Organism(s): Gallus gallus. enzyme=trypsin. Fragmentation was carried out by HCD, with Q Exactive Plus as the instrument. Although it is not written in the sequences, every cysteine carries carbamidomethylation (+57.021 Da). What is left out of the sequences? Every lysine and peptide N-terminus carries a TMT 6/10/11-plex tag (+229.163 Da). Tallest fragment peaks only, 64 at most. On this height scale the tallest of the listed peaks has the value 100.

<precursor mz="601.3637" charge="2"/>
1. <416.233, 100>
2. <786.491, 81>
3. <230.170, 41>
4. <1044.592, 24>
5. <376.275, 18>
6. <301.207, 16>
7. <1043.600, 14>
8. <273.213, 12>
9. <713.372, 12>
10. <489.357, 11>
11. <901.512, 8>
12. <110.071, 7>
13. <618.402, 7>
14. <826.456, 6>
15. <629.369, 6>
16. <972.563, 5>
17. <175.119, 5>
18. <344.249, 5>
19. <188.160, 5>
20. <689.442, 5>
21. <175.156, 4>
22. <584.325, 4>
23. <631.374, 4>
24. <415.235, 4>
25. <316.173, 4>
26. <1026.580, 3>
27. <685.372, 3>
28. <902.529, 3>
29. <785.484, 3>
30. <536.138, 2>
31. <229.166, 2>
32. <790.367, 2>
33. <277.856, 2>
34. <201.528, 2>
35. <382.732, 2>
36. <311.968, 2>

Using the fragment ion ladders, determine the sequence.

Since the precursor at m/z 601.3637 has charge 2+, its neutral mass is 1200.713 Da.

y ladder from the C-terminus, baseline water + proton = 19.018:
y1 376.275: +357.257 = K(+229.16)
y2 489.357: +113.082 = L/I
y3 618.402: +129.045 = E
y4 689.442: +71.040 = A
y5 786.491: +97.049 = P
y6 901.512: +115.021 = D
The gap from the last y ion to the whole peptide (MH+) is 300.21, which corresponds to A with the terminal +229.16

The b-ion series, read from the N-terminus, with a start of 1.007 (one proton):
b1 301.207: +300.200 = A with the terminal +229.16
b2 416.233: +115.026 = D
b4 584.325: +168.092 = possibly A + P (order not shown)
b5 713.372: +129.047 = E
b6 826.456: +113.084 = L/I
What is left from the last b ion to MH+ less water: 357.25 = K(+229.16)

The match is the peptide ADPAELK. Its calculated mass is 1200.712 Da. Note that the steps do not separate L from I.

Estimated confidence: secure
Peak assignments: 376.275 y1, 489.357 y2, 618.402 y3, 689.442 y4, 786.491 y5, 901.512 y6, 301.207 b1, 416.233 b2, 584.325 b4, 713.372 b5, 826.456 b6, 273.213 a1, 685.372 a5, 230.170 tag ion